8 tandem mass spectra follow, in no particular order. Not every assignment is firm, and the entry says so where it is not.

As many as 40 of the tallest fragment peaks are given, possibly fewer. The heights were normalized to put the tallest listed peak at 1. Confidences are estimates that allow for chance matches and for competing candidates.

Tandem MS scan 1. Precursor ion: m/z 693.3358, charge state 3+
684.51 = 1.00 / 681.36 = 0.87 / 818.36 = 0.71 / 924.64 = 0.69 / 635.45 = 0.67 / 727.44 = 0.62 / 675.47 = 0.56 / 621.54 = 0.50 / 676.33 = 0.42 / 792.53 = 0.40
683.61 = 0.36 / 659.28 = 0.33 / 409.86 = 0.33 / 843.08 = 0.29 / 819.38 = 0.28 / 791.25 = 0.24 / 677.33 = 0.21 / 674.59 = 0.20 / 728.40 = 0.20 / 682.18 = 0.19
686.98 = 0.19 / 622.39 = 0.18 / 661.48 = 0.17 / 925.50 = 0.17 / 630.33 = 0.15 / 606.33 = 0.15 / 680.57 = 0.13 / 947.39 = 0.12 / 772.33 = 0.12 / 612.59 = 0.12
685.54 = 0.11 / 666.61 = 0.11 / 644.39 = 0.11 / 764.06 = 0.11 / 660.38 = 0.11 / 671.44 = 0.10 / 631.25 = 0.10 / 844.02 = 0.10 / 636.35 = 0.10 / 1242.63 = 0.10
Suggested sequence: QTYTGKEPPQEPDTTTQR with an M+1 precursor
Estimated probability: 90%
Molecular formula: C87H137N25O34 | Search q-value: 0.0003 | Order not fixed by the main ion series: Q1-T2, K6-E7, P8-Q10, P12-D13, T14-R18
Matched peaks:
ion	m/z
y7++	409.86
y5	606.33
b11-H2O++	621.54
b11++	630.33
y11++	635.45
b6-H2O	661.48
precursor-H2O+++	686.98
b13-H2O++	727.44
y13++	764.06
y14++	792.53
y7	818.36
y7 isotope	819.38
y15++	843.08
y16++	924.64
y8	947.39

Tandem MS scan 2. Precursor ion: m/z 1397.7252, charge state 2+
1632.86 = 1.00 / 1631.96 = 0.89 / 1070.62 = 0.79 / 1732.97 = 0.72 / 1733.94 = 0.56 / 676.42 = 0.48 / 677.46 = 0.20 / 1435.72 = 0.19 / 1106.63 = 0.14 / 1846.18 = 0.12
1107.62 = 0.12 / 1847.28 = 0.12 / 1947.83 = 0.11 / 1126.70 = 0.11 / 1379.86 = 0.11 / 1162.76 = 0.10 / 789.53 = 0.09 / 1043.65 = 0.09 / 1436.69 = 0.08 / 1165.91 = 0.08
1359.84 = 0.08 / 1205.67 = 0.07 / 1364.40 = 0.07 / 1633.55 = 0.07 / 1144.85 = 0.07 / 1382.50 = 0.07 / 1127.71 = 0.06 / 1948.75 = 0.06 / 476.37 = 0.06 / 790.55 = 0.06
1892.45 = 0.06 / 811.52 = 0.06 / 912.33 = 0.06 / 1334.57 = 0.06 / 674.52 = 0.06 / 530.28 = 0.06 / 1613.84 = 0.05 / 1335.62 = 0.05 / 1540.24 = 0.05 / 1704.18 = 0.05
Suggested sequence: LGYISVVDTLTPVTEVSETLPSTEDK with an M+1 precursor
Estimated probability: 90%
Molecular formula: C123H201N27O46 | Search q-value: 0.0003 | Order not fixed by the main ion series: L1-T9, P12-V13, T14-E15, S17-T19, P21-K26
Matched peaks:
ion	m/z
y6	676.42
y6 isotope	677.46
y7	789.53
y7 isotope	790.55
b10-H2O	1043.65
y10	1106.63
y10 isotope	1107.62
b11-H2O	1144.85
b11	1162.76
y11	1205.67
y13	1435.72
y13 isotope	1436.69
y15-H2O	1613.84
y15	1631.96
y15 isotope	1632.86
y16	1732.97
y16 isotope	1733.94
y17	1846.18
y17 isotope	1847.28

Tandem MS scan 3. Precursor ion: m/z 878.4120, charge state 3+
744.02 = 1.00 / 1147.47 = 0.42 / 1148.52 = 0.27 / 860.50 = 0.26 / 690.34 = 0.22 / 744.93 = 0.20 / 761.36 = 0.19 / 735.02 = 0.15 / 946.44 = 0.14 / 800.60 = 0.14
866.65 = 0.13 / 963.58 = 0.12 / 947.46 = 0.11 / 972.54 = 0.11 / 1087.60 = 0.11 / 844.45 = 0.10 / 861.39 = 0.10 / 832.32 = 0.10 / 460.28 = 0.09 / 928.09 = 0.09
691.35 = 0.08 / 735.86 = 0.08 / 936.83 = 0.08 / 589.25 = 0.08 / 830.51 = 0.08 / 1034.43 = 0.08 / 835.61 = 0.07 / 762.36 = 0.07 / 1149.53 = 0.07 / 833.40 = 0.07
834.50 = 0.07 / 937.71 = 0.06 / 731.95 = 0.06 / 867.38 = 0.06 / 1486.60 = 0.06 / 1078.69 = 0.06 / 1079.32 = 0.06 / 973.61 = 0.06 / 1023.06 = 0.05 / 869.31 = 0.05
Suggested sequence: SKATEDDISSLPEADQNAATEN[Deamidated]GIR
Estimated probability: 85%
Molecular formula: C106H173N31O47 | Error: +1.6 ppm | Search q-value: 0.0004 | Order not fixed by the main ion series: S1-I8, P12-Q16, N22-R25
Matched peaks:
ion	m/z
y4	460.28
y5	589.25
y6	690.34
y6 isotope	691.35
y14-H2O++	735.02
y14++	744.02
y7	761.36
y7 isotope	762.36
y15++	800.60
y8	832.32
b8	860.50
b8 isotope	861.39
b18-H2O++	928.09
b18++	936.83
y9	946.44
b19-H2O++	963.58
b19++	972.54
b20++	1023.06
b10	1034.43
b21-H2O++	1078.69
b21++	1087.60
b11	1147.47
b11 isotope	1148.52
y14	1486.60

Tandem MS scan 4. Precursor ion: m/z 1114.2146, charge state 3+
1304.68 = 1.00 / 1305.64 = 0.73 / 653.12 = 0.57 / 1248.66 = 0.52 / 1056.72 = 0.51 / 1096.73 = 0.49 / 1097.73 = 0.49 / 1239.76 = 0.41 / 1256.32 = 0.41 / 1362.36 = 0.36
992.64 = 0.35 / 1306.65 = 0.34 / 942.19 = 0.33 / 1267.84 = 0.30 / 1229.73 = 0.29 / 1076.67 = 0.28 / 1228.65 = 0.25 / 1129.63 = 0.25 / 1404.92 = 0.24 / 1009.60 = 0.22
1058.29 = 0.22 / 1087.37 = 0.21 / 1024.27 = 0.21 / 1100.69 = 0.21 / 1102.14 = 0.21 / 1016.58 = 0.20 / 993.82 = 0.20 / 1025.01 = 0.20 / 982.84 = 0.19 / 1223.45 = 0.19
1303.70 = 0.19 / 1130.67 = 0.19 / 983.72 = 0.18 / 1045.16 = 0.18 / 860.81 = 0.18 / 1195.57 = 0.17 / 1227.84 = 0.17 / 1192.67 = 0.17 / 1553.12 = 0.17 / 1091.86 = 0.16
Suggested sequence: LDLNEFINGIVQTYTADQPMSDDEVLTVAK with an M+1 precursor
Estimated probability: 70%
Also possible: LDLNEFIN[Deamidated]GIVQTYTADQPMSDDEVLTVAK, 15%
Matched peaks under the best match:
ion	m/z
y12++	653.12
y16++	860.81
y17++	942.19
y18++	992.64
b18-H2O++	1009.60
b9	1016.58
y19++	1056.72
b19-H2O++	1058.29
y10	1076.67
b10	1129.63
b10 isotope	1130.67
b11	1228.65
y12	1304.68
y12 isotope	1305.64

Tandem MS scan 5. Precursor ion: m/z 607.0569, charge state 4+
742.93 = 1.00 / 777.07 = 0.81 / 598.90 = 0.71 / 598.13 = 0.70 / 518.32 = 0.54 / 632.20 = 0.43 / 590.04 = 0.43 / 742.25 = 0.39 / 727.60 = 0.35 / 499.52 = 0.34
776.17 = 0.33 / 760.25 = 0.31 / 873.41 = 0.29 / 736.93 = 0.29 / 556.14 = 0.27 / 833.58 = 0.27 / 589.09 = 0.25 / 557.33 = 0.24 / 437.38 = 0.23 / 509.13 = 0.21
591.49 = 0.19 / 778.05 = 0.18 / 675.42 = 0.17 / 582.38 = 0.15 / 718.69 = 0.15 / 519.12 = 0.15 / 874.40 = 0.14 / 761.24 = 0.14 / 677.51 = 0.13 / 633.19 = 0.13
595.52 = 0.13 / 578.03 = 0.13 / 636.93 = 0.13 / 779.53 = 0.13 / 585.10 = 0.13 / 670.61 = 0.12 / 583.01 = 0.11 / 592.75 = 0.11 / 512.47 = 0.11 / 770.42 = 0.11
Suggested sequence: VTAEDKGTGTKN[Deamidated]HIVIQNDNNR
Estimated probability: 65%
Matched peaks:
ion	m/z
y7++	437.38
y4	518.32
b17+++	598.90
y5	632.20
y5 isotope	633.19
b14++	727.60
y6	760.25
y6 isotope	761.24
y21+++	776.17
b15++	777.07
b16++	833.58
y7	873.41
y7 isotope	874.40

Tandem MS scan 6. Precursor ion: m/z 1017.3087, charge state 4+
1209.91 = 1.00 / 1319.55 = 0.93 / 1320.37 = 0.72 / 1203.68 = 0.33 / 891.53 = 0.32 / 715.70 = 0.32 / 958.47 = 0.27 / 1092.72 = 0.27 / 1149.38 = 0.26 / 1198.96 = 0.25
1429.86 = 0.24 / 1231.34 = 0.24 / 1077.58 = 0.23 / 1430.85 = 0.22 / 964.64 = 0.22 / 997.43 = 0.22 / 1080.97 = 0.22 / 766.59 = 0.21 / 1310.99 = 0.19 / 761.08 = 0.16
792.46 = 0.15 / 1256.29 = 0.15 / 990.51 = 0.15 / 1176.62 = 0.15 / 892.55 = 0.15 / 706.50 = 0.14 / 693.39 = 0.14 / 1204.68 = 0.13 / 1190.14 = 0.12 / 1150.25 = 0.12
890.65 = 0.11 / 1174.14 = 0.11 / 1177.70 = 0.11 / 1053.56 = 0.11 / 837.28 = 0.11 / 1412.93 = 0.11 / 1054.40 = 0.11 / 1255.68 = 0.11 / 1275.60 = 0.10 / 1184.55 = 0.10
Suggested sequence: QVNVPTIN[Deamidated]GVFGILPQHVPTLAVLQPGVVSVVVNDSETK
Estimated probability: 45%
Also possible: QVN[Deamidated]VPTINGVFGILPQHVPTLAVLQPGVVSVVVNDSETK, 10%; Q[Deamidated]VNVPTINGVFGILPQHVPTLAVLQPGVVSVVVNDSETK, 5%; QVNVPTINGVFGILPQ[Deamidated]HVPTLAVLQPGVVSVVVNDSETK, 5%
Matched peaks under the best match:
ion	m/z
y6	693.39
y14++	715.70
y7	792.46
y8	891.53
y8 isotope	892.55
y9	990.51
y10	1077.58
b22++	1149.38
y11	1176.62
y11 isotope	1177.70
b23++	1198.96
y12	1275.60
b25++	1319.55
y14	1429.86
y14 isotope	1430.85

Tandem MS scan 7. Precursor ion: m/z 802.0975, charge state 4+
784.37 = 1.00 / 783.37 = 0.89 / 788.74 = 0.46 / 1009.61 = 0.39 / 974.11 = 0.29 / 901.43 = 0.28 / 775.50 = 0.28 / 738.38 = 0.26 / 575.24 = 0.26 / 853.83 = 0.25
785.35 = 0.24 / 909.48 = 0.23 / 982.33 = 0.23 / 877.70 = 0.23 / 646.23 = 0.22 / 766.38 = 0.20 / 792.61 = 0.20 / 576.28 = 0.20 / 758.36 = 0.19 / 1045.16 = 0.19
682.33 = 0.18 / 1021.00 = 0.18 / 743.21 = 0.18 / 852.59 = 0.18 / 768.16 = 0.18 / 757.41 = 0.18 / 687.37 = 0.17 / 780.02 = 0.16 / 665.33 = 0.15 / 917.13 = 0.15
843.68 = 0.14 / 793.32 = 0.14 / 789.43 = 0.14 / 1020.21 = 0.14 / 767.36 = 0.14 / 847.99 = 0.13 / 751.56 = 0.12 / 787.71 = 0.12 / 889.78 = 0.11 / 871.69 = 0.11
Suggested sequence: GKEEGEEN[Deamidated]DQAANEQTEQKQGEEAANENK
Estimated probability: 25%
Also possible: GKEEGEENDQ[Deamidated]AANEQTEQKQGEEAANENK, 15%; GKEEGEENDQAAN[Deamidated]EQTEQKQGEEAANENK, 15%; GKEEGEENDQAANEQTEQKQ[Deamidated]GEEAANENK, 10%
Matched peaks under the best match:
ion	m/z
y5	575.24
y6	646.23
b13++	687.37
y7	775.50
y14++	788.74
y15++	852.59
y16++	917.13
y17++	974.11
y18++	1009.61
y19++	1045.16

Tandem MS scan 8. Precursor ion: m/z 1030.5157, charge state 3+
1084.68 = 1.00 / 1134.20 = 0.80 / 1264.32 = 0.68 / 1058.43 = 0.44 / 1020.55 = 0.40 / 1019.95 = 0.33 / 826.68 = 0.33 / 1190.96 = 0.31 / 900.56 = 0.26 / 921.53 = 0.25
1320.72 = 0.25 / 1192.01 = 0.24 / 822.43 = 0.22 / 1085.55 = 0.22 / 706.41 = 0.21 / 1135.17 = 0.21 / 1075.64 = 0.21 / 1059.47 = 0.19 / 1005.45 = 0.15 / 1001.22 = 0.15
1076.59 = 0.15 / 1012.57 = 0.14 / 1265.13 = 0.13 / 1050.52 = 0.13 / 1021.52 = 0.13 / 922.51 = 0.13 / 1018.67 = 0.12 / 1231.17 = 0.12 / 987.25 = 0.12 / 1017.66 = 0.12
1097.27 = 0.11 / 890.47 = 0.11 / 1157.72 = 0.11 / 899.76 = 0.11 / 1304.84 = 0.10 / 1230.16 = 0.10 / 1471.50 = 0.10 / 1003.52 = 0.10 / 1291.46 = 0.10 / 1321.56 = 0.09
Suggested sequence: GYEVLFLVEPVDEYC[Carbamidomethyl]IQSLPEFEGKK with an M+1 precursor
Estimated probability: 90%
Molecular formula: C143H214N30O44S | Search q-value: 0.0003 | Order not fixed by the main ion series: G1-V4, P10-K26
Matched peaks:
ion	m/z
b7	822.43
b8	921.53
b8 isotope	922.51
y17++	1019.95
b9	1050.52
y18-H2O++	1075.64
y18++	1084.68
y19++	1134.20
y20++	1190.96
y21++	1264.32
y22++	1320.72

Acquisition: The sample material stems from Magallana gigas. The study asks how hypoxia-reoxygenation stress changes mitochondrial function and the mitochondrial proteome and phosphoproteome of the hypoxia-tolerant Pacific oyster. Gill mitochondria from oysters exposed to normoxia (control), 24 h hypoxia, or hypoxia followed by 1 h reoxygenation were analysed. Total mitochondrial proteome (n=3 per condition) and phosphoprotein-enriched fractions (n=5 per condition) were measured. Cleavage enzyme: trypsin. Low-resolution MS/MS; allow 0.5 m/z on fragment masses.